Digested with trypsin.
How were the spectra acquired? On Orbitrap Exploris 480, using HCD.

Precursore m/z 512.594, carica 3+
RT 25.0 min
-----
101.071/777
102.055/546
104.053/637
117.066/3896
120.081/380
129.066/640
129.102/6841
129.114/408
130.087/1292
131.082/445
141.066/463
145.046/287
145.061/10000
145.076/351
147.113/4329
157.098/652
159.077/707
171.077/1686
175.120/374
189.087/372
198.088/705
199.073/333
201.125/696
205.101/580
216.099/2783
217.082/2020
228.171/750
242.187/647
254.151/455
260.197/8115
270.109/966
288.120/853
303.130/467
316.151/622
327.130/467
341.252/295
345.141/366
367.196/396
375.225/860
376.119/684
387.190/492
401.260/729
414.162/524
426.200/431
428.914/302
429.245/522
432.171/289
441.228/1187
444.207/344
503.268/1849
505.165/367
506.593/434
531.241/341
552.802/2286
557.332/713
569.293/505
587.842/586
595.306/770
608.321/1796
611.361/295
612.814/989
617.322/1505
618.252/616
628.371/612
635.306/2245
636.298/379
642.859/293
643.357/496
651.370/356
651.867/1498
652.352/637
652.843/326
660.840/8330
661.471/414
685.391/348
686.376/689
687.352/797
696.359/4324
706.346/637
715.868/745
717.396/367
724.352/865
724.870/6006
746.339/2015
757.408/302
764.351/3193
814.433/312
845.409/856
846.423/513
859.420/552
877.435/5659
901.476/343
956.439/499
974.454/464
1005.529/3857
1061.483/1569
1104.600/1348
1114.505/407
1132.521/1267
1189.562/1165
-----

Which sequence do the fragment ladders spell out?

The neutral mass calculated from the precursor m/z 512.594 and charge 3+ is 1534.760 Da.

In the y series, reading runs from the C-terminus and begins at water plus a proton (19.018):
y1 147.113: +128.095 = K
y2 260.197: +113.084 = L/I
y3 375.225: +115.028 = D
y5 635.306: +260.081 = a gap that fits E + M (order open)
y6 764.351: +129.045 = E
y7 877.435: +113.084 = L/I
y8 1005.529: +128.094 = K
y9 1104.600: +99.071 = V
Going from the last y ion to the whole peptide (MH+): 431.17 = a stretch of undetermined residues

b ions in order from the N-terminus, measured from a proton (1.007):
b2 145.061: +144.054 = a gap that fits G + S (order open)
b3 216.099: +71.038 = A
b4 303.130: +87.031 = S
b5 432.171: +129.041 = E
b6 531.241: +99.070 = V

The steps fix <gap 144.054>ASEVKLE<gap 260.081>DLK, where a mass stands for residues that they leave open. L is written for L/I.

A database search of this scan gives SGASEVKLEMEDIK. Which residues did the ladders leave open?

144.054: SG, 144.053 by calculation
260.081: ME, 260.083 by calculation
The peptide's calculated mass is 1534.755 Da.

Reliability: 0.99
Annotated peaks:
internal-GA-CO	101.071
Imm-E	102.055
Imm-M	104.053
a2+	117.066
internal-GA	129.066
y1-H2O+	129.102
y1-NH3+	130.087
internal-AS-CO	131.082
internal-AS-H2O	141.066
b2+	145.061
y1+	147.113
internal-AS	159.077
internal-SE-CO	189.087
b3-H2O+	198.088
internal-SE-H2O	199.073
b3+	216.099
internal-SE	217.082
internal-VK	228.171
y2-H2O+	242.187
y2+	260.197
internal-ASE-H2O	270.109
internal-ASE	288.120
b4+	303.130
internal-SEV	316.151
internal-VKL	341.252
internal-GASE	345.141
y3+	375.225
internal-MED	376.119
internal-ASEV	387.190
b5-H2O+	414.162
b5+	432.171
y8++	503.268
precursor-H2O+++	506.593
b6+	531.241
y9++	552.802
y10-H2O++	608.321
y10++	617.322
y5+	635.306
y11++	660.840
y12-H2O++	687.352
y12++	696.359
y13-H2O++	715.868
y13++	724.870
y6-H2O+	746.339
y6+	764.351
y7-H2O+	859.420
y7+	877.435
y8+	1005.529
y9+	1104.600